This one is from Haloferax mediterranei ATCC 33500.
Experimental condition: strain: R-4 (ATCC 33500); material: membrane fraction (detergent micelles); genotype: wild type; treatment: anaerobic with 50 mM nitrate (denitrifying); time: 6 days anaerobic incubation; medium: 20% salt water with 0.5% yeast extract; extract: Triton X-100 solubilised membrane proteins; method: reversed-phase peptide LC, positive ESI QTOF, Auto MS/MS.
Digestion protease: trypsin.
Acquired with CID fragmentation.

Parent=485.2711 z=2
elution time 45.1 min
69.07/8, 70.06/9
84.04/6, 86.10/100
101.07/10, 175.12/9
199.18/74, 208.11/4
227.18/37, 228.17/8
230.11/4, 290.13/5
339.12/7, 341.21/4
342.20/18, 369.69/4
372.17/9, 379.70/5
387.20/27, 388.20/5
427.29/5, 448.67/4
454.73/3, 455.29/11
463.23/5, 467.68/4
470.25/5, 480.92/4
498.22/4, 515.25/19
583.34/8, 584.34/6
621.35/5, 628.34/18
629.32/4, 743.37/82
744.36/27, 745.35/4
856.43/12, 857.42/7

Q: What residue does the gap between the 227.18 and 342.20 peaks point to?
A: Subtraction gives 115.02, which matches the residue mass of aspartate (D) (115.03).

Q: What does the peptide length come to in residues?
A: Residue count: 8.

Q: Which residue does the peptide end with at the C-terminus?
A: It is arginine (R).

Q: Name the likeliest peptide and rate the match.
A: {"ILDLQPDR": "98%"}

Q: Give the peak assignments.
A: 175.12 -> y1, 387.20 -> y3, 515.25 -> y4, 628.34 -> y5, 743.37 -> y6, 227.18 -> b2, 342.20 -> b3, 455.29 -> b4, 583.34 -> b5, 498.22 -> y4-NH3, 199.18 -> a2, 427.29 -> a4, 70.06 -> Imm-P, 84.04 -> Imm-Q-NH3, 86.10 -> Imm-L/I, 101.07 -> Imm-Q

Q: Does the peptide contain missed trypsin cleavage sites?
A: Zero.

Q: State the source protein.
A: Poly(3-hydroxyalkanoate) polymerase subunit PhaC (phaC, I3R9Z4), residues 83 to 90.

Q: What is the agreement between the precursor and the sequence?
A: Computed m/z 485.2718, giving -1.5 ppm error.